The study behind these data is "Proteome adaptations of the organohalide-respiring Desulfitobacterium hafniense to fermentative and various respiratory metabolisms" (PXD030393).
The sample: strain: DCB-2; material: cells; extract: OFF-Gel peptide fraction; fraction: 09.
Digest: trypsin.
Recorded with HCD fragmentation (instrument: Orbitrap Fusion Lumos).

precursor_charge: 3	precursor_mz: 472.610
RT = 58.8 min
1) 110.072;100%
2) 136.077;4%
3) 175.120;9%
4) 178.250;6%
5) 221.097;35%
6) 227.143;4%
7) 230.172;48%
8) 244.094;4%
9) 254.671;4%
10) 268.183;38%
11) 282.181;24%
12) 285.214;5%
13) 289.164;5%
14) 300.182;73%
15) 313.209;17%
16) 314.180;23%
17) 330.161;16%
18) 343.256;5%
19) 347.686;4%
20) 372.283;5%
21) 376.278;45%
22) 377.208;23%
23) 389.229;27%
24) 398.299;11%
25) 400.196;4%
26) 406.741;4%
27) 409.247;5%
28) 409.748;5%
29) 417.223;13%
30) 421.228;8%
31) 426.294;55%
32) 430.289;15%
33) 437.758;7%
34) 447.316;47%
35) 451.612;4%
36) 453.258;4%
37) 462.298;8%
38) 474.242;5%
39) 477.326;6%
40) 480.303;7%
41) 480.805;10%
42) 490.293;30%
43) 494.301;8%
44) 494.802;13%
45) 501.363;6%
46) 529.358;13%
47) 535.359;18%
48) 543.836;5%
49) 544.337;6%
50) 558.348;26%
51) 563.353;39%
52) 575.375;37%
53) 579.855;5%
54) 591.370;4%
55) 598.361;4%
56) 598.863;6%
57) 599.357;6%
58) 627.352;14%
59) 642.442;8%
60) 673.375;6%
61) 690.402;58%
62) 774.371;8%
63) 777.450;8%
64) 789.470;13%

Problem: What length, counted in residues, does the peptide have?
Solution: Residues: 8.

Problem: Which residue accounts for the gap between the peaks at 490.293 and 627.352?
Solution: Observed difference: 137.059. Matching residue: histidine (H). Residue mass: 137.059.

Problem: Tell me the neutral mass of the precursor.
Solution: The expression (m/z − 1.00728) × 3 evaluates to 1414.808 Da.

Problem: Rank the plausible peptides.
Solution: [TMT6plex]-M[Oxidation]LHVDQAK[TMT6plex] (prob. 99%)

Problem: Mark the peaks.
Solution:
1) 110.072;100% Imm-H
2) 136.077;4% n/a
3) 175.120;9% n/a
4) 178.250;6% n/a
5) 221.097;35% n/a
6) 227.143;4% n/a
7) 230.172;48% cleaved tag
8) 244.094;4% int. DQ
9) 254.671;4% n/a
10) 268.183;38% n/a
11) 282.181;24% n/a
12) 285.214;5% n/a
13) 289.164;5% n/a
14) 300.182;73% n/a
15) 313.209;17% n/a
16) 314.180;23% b3^2+
17) 330.161;16% n/a
18) 343.256;5% n/a
19) 347.686;4% n/a
20) 372.283;5% n/a
21) 376.278;45% y1
22) 377.208;23% b1
23) 389.229;27% n/a
24) 398.299;11% n/a
25) 400.196;4% n/a
26) 406.741;4% n/a
27) 409.247;5% n/a
28) 409.748;5% n/a
29) 417.223;13% n/a
30) 421.228;8% b5^2+
31) 426.294;55% b2-CH4SO
32) 430.289;15% y2-NH3
33) 437.758;7% n/a
34) 447.316;47% y2
35) 451.612;4% n/a
36) 453.258;4% n/a
37) 462.298;8% a2
38) 474.242;5% n/a
39) 477.326;6% n/a
40) 480.303;7% n/a
41) 480.805;10% n/a
42) 490.293;30% b2
43) 494.301;8% n/a
44) 494.802;13% n/a
45) 501.363;6% n/a
46) 529.358;13% n/a
47) 535.359;18% n/a
48) 543.836;5% n/a
49) 544.337;6% n/a
50) 558.348;26% y3-NH3
51) 563.353;39% b3-CH4SO
52) 575.375;37% y3
53) 579.855;5% n/a
54) 591.370;4% n/a
55) 598.361;4% n/a
56) 598.863;6% n/a
57) 599.357;6% a3
58) 627.352;14% b3
59) 642.442;8% n/a
60) 673.375;6% y4-NH3
61) 690.402;58% y4
62) 774.371;8% n/a
63) 777.450;8% b5-CH4SO
64) 789.470;13% y5

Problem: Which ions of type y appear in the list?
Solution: y1, y2, y3, y4 and y5.